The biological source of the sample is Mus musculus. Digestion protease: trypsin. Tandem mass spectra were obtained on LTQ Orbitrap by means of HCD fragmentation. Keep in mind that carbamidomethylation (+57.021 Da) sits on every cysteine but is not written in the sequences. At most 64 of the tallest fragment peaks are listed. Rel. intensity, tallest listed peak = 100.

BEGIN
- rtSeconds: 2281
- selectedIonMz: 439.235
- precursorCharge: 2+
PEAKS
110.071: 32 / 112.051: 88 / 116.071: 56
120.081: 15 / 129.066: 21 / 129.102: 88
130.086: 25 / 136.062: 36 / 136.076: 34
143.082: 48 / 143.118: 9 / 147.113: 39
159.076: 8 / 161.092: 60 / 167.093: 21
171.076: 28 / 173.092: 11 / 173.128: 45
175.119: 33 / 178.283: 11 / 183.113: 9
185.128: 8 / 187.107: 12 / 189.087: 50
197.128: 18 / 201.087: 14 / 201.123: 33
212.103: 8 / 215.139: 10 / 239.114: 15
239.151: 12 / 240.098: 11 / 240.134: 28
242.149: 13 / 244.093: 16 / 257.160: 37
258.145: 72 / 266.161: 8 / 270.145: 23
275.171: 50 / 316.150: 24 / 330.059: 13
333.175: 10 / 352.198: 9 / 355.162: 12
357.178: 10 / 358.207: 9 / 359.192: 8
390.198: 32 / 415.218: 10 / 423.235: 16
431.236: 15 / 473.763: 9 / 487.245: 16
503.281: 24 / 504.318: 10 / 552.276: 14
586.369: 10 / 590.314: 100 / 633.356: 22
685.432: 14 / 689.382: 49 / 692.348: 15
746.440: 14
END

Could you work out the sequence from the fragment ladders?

The precursor's neutral mass is 876.455 Da, given m/z 439.235 and charge 2+.

Starting from water plus a proton (19.018), the y series reads from the C-terminus:
y1 147.113: +128.095 = K
y2 275.171: +128.058 = Q
y3 390.198: +115.027 = D
y4 503.281: +113.083 = L/I
y5 590.314: +87.033 = S
y6 689.382: +99.068 = V
Beyond the last y ion, up to the whole peptide (MH+): 188.08 = a gap consistent with G + M, or S + T

What the steps support is <gap 188.08>VSLDQK; they leave the rest open. I and L are not distinguished.

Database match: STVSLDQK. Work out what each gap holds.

188.08 = ST (calculated 188.080)
Its calculated mass is 876.455 Da, and the precursor gives 876.455.

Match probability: 99%
Matched peaks: y1-H2O = 129.102, y1-NH3 = 130.086, y1 = 147.113, a2 = 161.092, b2-H2O = 171.076, b2 = 189.087, y2-H2O = 257.160, y2-NH3 = 258.145, b3-H2O = 270.145, y2 = 275.171, int(SLD) = 316.150, b4-H2O = 357.178, y3 = 390.198, int(VSLD) = 415.218, y4 = 503.281, y5 = 590.314, y6 = 689.382